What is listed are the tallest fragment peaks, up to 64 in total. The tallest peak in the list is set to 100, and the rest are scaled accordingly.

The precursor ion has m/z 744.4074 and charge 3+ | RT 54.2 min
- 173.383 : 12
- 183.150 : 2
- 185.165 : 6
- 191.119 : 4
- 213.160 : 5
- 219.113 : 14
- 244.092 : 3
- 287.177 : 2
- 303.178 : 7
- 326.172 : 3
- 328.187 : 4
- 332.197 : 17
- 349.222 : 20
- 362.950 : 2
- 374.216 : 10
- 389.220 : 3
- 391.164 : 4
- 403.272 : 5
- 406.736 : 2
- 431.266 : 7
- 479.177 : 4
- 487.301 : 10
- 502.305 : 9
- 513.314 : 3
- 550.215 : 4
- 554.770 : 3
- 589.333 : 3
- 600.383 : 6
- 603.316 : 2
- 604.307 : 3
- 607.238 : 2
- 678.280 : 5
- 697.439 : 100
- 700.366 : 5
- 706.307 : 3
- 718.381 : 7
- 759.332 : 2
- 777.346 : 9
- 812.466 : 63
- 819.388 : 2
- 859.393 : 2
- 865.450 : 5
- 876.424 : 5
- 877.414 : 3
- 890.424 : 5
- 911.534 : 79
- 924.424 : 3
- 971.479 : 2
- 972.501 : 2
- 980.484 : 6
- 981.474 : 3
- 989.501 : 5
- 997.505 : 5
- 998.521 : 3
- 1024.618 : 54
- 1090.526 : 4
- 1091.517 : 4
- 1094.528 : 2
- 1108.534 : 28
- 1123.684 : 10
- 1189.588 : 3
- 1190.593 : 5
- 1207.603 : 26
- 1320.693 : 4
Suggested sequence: FAIVASEFN[Deamidated]QVIVDPLLAGAR
Confidence in the match: medium, 80%
Alternatives: FAIVASEFNQ[Deamidated]VIVDPLLAGAR (very low, 20%)
Neutral mass: 2230.200 Da
Peaks accounted for, taking the likeliest candidate: [(185.165, "int. IV-CO"), (191.119, "a2"), (213.160, "int. IV"), (219.113, "b2"), (244.092, "int. N[Deamidated]Q"), (303.178, "y3"), (326.172, "int. DPL"), (328.187, "int. IVD"), (332.197, "b3"), (349.222, "y7^2"), (374.216, "y4"), (391.164, "int. FN[Deamidated]Q"), (403.272, "a4"), (406.736, "y8^2"), (431.266, "b4"), (479.177, "int. SEFN[Deamidated]"), (487.301, "y5"), (502.305, "b5"), (589.333, "b6"), (600.383, "y6"), (697.439, "y7"), (700.366, "b7-H2O"), (718.381, "b7"), (812.466, "y8"), (865.450, "b8"), (911.534, "y9"), (980.484, "b9"), (1024.618, "y10"), (1090.526, "b10-H2O"), (1091.517, "b10-NH3"), (1108.534, "b10"), (1123.684, "y11"), (1189.588, "b11-H2O"), (1207.603, "b11"), (1320.693, "b12")]

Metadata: The sample was sourced from Ferrimicrobium acidiphilum DSM 19497. Experimental condition: strain: DSM 19497; material: cells. Proteins were cut into peptides with trypsin. Mass spectrometer: Orbitrap Fusion. Fragmentation method: HCD.